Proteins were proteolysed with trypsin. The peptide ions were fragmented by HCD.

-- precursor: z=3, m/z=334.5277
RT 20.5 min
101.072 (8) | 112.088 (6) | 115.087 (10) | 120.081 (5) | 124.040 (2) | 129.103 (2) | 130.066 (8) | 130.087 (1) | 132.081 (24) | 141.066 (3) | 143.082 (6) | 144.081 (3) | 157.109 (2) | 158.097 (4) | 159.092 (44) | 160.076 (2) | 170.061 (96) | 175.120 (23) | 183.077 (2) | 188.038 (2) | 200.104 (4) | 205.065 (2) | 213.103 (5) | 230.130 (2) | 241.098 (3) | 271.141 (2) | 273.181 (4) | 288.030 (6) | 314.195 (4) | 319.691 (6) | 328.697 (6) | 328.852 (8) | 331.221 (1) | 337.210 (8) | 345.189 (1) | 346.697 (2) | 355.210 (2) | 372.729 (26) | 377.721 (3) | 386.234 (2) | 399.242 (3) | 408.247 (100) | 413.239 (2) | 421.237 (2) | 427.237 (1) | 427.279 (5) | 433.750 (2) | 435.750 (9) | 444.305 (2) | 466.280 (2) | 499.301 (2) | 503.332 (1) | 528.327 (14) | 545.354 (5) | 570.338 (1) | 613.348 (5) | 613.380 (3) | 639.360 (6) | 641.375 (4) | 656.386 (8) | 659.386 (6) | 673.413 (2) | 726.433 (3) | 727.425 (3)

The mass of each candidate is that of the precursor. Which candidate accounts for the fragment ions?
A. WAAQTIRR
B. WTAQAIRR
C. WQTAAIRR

(A)
Tally of matched b and y ions: 9 for A, 4 for B and 4 for C.

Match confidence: 99%
What each peak is:
ion	m/z
immonium Q	101.072
immonium R-NH3	112.088
internal-AA-CO	115.087
internal-AA	143.082
y1-H2O	157.109
immonium W	159.092
y1	175.120
internal-AQ	200.104
a2	230.130
internal-AAQ	271.141
y4 2+	273.181
y2-NH3	314.195
y5-NH3 2+	328.697
parent-NH3 3+	328.852
y2	331.221
y5 2+	337.210
y6 2+	372.729
y7-H2O 2+	399.242
y7 2+	408.247
y3-NH3	427.279
y3	444.305
internal-QTIR	499.301
y4-NH3	528.327
y4	545.354
y5-NH3	656.386
y5	673.413
y6-H2O	726.433
y6-NH3	727.425